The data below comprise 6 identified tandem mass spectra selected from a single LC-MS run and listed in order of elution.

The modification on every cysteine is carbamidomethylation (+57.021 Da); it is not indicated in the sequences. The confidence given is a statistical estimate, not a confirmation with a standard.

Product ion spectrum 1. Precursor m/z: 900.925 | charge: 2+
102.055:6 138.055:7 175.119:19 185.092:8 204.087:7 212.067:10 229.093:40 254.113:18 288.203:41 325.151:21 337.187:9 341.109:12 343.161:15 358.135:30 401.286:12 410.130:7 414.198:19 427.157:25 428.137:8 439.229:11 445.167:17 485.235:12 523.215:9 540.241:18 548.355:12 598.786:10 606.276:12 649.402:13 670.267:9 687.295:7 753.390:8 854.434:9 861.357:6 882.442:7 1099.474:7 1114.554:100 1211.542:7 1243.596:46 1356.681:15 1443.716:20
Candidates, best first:
* NNESIEPYTSNIYTR, very strong
Formula: C77H117N21O29
Observed mass: 1799.835 Da
Peak identities: 102.055 = immonium E, 175.119 = y1, 212.067 = b2-NH3, 229.093 = b2, 341.109 = b3-NH3, 358.135 = b3, 427.157 = b4-H2O, 428.137 = b4-NH3, 439.229 = y3, 445.167 = b4, 540.241 = b5-H2O, 670.267 = b6-NH3, 687.295 = b6, 753.390 = y6, 854.434 = y7, 1114.554 = y9, 1243.596 = y10, 1356.681 = y11, 1443.716 = y12

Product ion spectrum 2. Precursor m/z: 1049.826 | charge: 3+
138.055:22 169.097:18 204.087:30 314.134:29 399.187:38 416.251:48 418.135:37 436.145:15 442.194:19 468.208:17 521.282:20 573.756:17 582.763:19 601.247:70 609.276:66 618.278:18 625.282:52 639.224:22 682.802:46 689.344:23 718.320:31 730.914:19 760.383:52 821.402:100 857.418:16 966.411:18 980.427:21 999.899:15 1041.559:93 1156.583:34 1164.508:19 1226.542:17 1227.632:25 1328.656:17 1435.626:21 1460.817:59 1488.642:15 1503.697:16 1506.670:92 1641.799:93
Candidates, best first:
* TPAEPEPSGGGPSAEAAPDTTADPAIAASDPATK, strong
Formula: C132H207N35O54
Observed mass: 3146.456 Da
Peak identities: 169.097 = int(PA), 314.134 = int(EPS), 399.187 = b4, 416.251 = y4, 468.208 = int(PEPSG), 521.282 = y11²⁺, 601.247 = int(PDTTAD), 625.282 = b6, 689.344 = y7, 760.383 = y8, 821.402 = y17²⁺, 980.427 = b11, 1041.559 = y11, 1156.583 = y12, 1164.508 = b13, 1227.632 = y13, 1328.656 = y14, 1435.626 = b16, 1488.642 = b17-H2O, 1506.670 = b17, 1641.799 = y17

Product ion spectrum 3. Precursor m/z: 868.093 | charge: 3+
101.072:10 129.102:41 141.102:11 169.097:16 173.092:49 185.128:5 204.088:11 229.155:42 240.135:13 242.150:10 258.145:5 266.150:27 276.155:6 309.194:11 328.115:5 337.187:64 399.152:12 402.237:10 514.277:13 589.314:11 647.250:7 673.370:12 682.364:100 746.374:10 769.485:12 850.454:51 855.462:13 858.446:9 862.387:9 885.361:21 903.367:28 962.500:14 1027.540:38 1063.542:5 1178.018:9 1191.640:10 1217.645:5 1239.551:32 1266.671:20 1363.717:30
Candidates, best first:
* [Acetyl]-SSEAETQQPPAAPPAAPALSAADTKPG, strong
Formula: C111H176N30O42
Observed mass: 2601.257 Da
Peak identities: 101.072 = immonium Q, 141.102 = int(PA-CO), 169.097 = int(PA), 173.092 = y2, 185.128 = int(AL), 240.135 = int(PAA), 266.150 = int(PPA), 328.115 = b3-H2O, 337.187 = int(PPAA), 399.152 = b4-H2O, 402.237 = y4, 514.277 = y11²⁺, 647.250 = b6, 682.364 = y15²⁺, 746.374 = y8, 850.454 = y19²⁺, 885.361 = b8-H2O, 903.367 = b8, 1027.540 = y11, 1239.551 = b12, 1266.671 = y14, 1363.717 = y15

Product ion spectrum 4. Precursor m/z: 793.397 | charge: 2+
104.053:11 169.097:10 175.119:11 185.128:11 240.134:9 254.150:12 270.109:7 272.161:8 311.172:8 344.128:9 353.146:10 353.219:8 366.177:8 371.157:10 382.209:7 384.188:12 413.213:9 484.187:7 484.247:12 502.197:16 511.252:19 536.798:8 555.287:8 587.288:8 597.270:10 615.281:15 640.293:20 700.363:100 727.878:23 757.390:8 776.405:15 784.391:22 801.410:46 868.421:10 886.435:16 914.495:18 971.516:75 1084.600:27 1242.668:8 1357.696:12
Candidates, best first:
* MPDGTLGLTPPTTER, very strong
Formula: C67H112N18O24S
Observed mass: 1584.779 Da
Peak identities: 104.053 = immonium M, 175.119 = y1, 254.150 = int(GTL-H2O), 270.109 = int(PDG), 272.161 = int(GTL), 344.128 = b3, 371.157 = int(PDGT), 484.187 = b5-H2O, 502.197 = b5, 587.288 = a6, 597.270 = b6-H2O, 615.281 = b6, 700.363 = y6, 727.878 = y14²⁺, 784.391 = precursor-H2O²⁺, 801.410 = y7, 868.421 = b9-H2O, 886.435 = b9, 914.495 = y8, 971.516 = y9, 1084.600 = y10, 1242.668 = y12, 1357.696 = y13

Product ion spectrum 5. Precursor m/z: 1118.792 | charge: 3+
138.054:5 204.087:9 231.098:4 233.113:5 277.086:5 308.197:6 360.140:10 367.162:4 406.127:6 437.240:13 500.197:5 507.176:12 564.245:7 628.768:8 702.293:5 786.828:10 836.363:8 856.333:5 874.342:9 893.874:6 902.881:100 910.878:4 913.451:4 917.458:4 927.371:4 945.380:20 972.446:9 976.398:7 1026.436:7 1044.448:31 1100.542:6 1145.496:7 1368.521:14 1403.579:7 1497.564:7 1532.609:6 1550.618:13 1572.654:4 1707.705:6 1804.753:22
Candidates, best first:
* DPTADDTSAAVTEEM[Oxidation]PPLEGDDDTSRMEEVD, strong
Formula: C133H208N34O63S2
Observed mass: 3353.354 Da
Peak identities: 231.098 = int(TE), 233.113 = y2, 277.086 = int(EM[Oxidation]), 308.197 = int(PPL), 360.140 = int(TEE), 367.162 = b4-H2O, 406.127 = int(EEM[Oxidation]), 437.240 = int(PPLE), 500.197 = b5, 507.176 = int(TEEM[Oxidation]), 856.333 = b9-H2O, 874.342 = b9, 893.874 = y16-H2O²⁺, 902.881 = y16²⁺, 927.371 = b10-H2O, 945.380 = b10, 976.398 = y17²⁺, 1026.436 = b11-H2O, 1044.448 = b11, 1145.496 = b12, 1368.521 = y12, 1403.579 = b14, 1497.564 = y13, 1532.609 = b15-H2O, 1550.618 = b15, 1707.705 = y15, 1804.753 = y16

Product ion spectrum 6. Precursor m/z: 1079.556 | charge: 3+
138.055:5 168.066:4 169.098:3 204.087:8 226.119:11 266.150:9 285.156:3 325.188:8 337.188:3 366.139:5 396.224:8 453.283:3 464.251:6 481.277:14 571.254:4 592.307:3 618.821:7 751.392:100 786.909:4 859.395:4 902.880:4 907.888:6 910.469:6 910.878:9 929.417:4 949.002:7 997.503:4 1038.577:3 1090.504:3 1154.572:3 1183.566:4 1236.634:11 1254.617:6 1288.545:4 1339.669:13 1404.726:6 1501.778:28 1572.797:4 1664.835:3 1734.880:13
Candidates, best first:
* IGNPVPYNEGLGQPQVAPPAPAASPAASSRPQP picked at isotope +1, strong
Formula: C143H223N41O45
Observed mass: 3235.646 Da (M+1 peak)
Peak identities: 169.098 = int(AP), 226.119 = y2-H2O, 266.150 = int(APP), 285.156 = b3, 325.188 = int(PQV), 337.188 = int(APPA), 396.224 = int(LGQP), 453.283 = a5, 464.251 = b5-NH3, 481.277 = b5, 618.821 = y13²⁺, 751.392 = y16²⁺, 786.909 = y17²⁺, 910.469 = y9, 949.002 = y20²⁺, 997.503 = y10, 1154.572 = b11, 1236.634 = y13, 1339.669 = b13, 1404.726 = y15, 1501.778 = y16, 1572.797 = y17, 1734.880 = b17

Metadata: Species sampled: Homo sapiens. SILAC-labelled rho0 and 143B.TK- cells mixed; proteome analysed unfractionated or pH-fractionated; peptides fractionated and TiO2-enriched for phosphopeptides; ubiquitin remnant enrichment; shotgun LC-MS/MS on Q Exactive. Experimental condition: material: cells; strain: 143B.TK- and its rho0 derivative (mixed); method: SILAC labelling, Q Exactive; silac mix: rho0 cells versus parental 143B.TK- cells. Peptide fragmentation: HCD.